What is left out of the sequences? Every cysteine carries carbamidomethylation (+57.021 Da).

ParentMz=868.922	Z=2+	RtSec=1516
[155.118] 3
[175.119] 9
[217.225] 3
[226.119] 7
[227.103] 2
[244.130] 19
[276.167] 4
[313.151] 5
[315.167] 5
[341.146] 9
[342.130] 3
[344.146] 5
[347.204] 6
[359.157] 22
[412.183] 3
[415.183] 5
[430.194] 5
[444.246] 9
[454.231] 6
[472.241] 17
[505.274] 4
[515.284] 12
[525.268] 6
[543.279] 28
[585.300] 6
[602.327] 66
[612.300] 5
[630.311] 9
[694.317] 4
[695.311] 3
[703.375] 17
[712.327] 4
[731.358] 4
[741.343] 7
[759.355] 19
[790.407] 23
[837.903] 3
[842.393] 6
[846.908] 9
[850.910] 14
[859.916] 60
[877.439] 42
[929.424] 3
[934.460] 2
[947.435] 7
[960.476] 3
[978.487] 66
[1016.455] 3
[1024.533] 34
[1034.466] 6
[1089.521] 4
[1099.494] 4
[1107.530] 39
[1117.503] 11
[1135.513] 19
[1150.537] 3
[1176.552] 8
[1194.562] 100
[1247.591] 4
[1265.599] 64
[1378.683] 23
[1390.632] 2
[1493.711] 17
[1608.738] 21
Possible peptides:
  KDDLASETSSTPGTATR (99%)
Modifications: none
Chemical formula: C69H117N21O31
Calculated monoisotopic mass: 1735.8224 Da
Bond coverage: 15 of 16
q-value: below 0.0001
Protein's organism: Cricetulus griseus
Neutral mass: 1735.829 Da
Order not shown by the fragments: G13-T14
Fragment ions: 1194.562 -> y12 | 602.327 -> y6 | 978.487 -> y10 | 1265.599 -> y13 | 859.916 -> parent-H2O²⁺ | 877.439 -> y9 | 1107.530 -> y11 | 543.279 -> b5 | 790.407 -> y8 | 1378.683 -> y14 | 359.157 -> b3 | 1608.738 -> y16 | 244.130 -> b2 | 759.355 -> b7 | 1135.513 -> b11 | 472.241 -> b4 | 1493.711 -> y15 | 703.375 -> y7 | 515.284 -> a5 | 1117.503 -> b11-H2O | 630.311 -> b6 | 341.146 -> b3-H2O | 444.246 -> a4 | 175.119 -> y1 | 1176.552 -> y12-H2O | 226.119 -> b2-H2O | 947.435 -> b9 | 741.343 -> b7-H2O | 454.231 -> b4-H2O | 842.393 -> b8-H2O | 585.300 -> y6-NH3 | 347.204 -> y3 | 1034.466 -> b10 | 525.268 -> b5-H2O | 344.146 -> int(DDL) | 415.183 -> int(DDLA) | 612.300 -> b6-H2O | 1247.591 -> y13-H2O | 276.167 -> y2 | 505.274 -> y5 | 1089.521 -> y11-H2O | 731.358 -> a7 | 342.130 -> b3-NH3 | 929.424 -> b9-H2O | 1016.455 -> b10-H2O | 960.476 -> y10-H2O | 227.103 -> b2-NH3 | 1390.632 -> b14

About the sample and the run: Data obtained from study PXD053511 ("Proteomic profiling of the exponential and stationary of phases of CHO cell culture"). The sample material stems from Cricetulus griseus. Cells treated briefly with cycloheximide, pelleted, RIPA lysis with sonication, semi-automated SP3 tryptic digestion; nano-LC C18 (50 cm PepMap) 140 min gradient, Orbitrap Eclipse positive-mode DDA with HCD, Orbitrap MS2. Sample conditions: strain: CHO-K1GS (non-antibody producing); material: cell pellet; medium: CD FortiCHO with 4 mM L-glutamine; treatment: cycloheximide before harvest; dose: 100 µg/ml for 5 min; time: 96 h (exponential phase). The proteins were cleaved with trypsin. Fragment spectra were generated by HCD and measured on Orbitrap Eclipse.